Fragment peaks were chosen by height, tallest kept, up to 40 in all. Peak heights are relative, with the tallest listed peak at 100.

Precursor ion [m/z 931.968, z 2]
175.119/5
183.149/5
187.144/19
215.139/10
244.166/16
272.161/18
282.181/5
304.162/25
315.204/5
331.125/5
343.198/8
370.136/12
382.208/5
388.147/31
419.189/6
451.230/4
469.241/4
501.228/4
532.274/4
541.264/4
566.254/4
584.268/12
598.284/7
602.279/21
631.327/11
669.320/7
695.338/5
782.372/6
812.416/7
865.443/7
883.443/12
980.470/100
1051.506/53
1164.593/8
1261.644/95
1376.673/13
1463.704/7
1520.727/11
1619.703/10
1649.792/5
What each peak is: {"y(1)": 175.119, "a(2)": 187.144, "b(2)": 215.139, "a(3)": 244.166, "b(3)": 272.161, "int(PIA)": 282.181, "y(2)": 304.162, "a(4)": 315.204, "int(AGSD)": 331.125, "b(4)": 343.198, "b(5)-H2O": 382.208, "y(3)": 419.189, "b(6)-H2O": 469.241, "y(4)": 532.274, "b(7)-H2O": 584.268, "b(7)": 602.279, "y(11)^2": 631.327, "y(5)": 695.338, "y(6)": 782.372, "b(9)": 812.416, "b(10)-H2O": 865.443, "y(8)": 980.470, "y(9)": 1051.506, "y(10)": 1164.593, "y(11)": 1261.644, "y(12)": 1376.673, "y(13)": 1463.704, "y(14)": 1520.727}
First choice: TLGAGSDPIAPTSYIDER
Confidence: 90%
Formula: C80H127N21O30; Calculated mass: 1861.9058 Da; Explained intensity: 82%; Bond coverage: 15 of 17; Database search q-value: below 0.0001; Precursor neutral mass: 1861.921 Da

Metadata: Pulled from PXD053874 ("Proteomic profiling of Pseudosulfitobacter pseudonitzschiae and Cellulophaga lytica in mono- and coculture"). The study covers Cellulophaga lytica and Pseudosulfitobacter pseudonitzschiae. The sample: material: cells from agar colonies; medium: RMAR agar (1.2% agar). The proteins were cleaved with trypsin. Run on Orbitrap Exploris 480, fragmented with HCD.